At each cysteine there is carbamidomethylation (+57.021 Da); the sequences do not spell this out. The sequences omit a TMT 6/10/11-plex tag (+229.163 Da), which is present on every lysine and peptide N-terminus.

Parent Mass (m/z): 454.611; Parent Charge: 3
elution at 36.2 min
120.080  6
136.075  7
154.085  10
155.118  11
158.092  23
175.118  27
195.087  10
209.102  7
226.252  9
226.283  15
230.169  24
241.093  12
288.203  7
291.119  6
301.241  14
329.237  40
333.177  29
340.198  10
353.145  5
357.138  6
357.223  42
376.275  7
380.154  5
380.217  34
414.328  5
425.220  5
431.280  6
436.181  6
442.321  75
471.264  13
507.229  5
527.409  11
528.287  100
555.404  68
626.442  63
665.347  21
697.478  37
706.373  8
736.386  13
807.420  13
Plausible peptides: {"VLIAAHGNS(-h2o)LR": "fairly confident"}
Modified residues: dehydration on S9
Elemental formula: C58[13C]4H105N18[15N]O15
Theoretical neutral mass: 1360.8142 Da
Explained intensity: 81%
Precursor neutral mass: 1360.811 Da
Residues whose order the peaks leave open: none
Explained peaks:
528.287 y5
442.321 b2
555.404 b3
626.442 b4
357.223 y3
329.237 b1
697.478 b5
333.177 y6^2+
175.118 y1
230.169 cleaved tag
158.092 y1-NH3
665.347 y6
301.241 a1
807.420 y8
471.264 y4
736.386 y7
241.093 int(GNS(-h2o))
527.409 a3
195.087 int(HG)
340.198 y3-NH3
209.102 int(AH)
288.203 y2
414.328 a2

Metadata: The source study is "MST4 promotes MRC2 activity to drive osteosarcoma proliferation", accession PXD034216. Species: Homo sapiens. The sample: strain: SaOS-2; material: osteosarcoma cells; tmt mix: MST4 overexpression and empty vector control, three replicates each. Enzyme: trypsin. Which instrument and fragmentation? Orbitrap Fusion and HCD.